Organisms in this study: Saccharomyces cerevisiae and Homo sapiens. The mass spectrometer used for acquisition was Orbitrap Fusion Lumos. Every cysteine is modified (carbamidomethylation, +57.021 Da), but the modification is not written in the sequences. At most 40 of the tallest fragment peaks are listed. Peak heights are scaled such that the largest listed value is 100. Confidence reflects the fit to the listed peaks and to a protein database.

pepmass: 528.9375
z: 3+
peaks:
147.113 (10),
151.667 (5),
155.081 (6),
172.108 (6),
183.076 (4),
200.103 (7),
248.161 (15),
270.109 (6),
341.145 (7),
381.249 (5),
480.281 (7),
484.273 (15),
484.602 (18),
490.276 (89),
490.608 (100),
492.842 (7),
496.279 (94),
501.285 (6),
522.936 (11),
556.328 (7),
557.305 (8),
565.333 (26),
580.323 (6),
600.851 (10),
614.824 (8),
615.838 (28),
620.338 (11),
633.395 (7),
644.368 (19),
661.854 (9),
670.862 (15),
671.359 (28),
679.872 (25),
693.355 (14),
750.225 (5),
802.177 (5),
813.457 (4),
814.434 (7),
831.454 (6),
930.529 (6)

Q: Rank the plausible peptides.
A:
1. KQASAAVS(+79.97)EKKETK (99%)

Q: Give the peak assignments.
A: [(496.279, "parent-H3PO4^3"), (615.838, "y12-H3PO4^2"), (679.872, "y13-H3PO4^2"), (670.862, "b13-H3PO4^2"), (248.161, "y2"), (620.338, "b12-H3PO4^2"), (522.936, "parent-H2O^3"), (147.113, "y1"), (557.305, "b6"), (633.395, "y5"), (831.454, "y7-H3PO4"), (501.285, "y9-H3PO4^2"), (580.323, "y11-H3PO4^2"), (930.529, "y8-H3PO4")]

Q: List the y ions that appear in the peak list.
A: y1, y2 and y5.

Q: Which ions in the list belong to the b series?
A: b6.

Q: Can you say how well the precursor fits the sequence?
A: The expected m/z is 528.9379, making the error -0.8 ppm.